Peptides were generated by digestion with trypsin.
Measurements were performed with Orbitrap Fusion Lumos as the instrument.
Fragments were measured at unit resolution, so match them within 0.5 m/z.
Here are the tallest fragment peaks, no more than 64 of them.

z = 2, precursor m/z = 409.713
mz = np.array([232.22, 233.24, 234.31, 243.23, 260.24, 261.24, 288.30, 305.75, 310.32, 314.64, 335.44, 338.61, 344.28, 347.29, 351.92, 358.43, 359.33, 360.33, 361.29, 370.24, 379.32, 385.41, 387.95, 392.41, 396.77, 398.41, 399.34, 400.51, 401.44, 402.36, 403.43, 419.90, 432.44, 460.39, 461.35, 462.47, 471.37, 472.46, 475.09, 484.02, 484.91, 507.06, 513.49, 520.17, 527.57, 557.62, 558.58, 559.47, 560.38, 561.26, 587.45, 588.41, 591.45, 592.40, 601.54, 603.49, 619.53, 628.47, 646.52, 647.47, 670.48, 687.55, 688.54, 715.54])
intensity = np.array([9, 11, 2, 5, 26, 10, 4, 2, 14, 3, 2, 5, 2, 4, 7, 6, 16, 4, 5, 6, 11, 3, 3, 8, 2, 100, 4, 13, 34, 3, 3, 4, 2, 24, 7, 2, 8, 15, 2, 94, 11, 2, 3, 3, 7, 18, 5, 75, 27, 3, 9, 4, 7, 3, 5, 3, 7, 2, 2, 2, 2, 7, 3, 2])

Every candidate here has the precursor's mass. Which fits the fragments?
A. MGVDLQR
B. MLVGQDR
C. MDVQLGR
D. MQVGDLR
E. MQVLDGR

It's E: MQVLDGR. Matched b and y fragment ions: 4 for A, 4 for B, 4 for C, 8 for D and 10 for E.

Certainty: 0.98
Assigned peaks: y5 = 559.47 | y5 M+1 = 560.38 | b2 = 260.24 | y4 = 460.39 | b3 = 359.33 | b4 = 472.46 | b5 = 587.45 | a2 or y2 = 232.22 | y6 = 687.55 | y4 M+1 = 461.35 | b2-NH3 = 243.23 | y3 = 347.29 | b3 M+1 = 360.33 | b5 M+1 = 588.41 | y6 M+1 = 688.54 | y6-NH3 = 670.48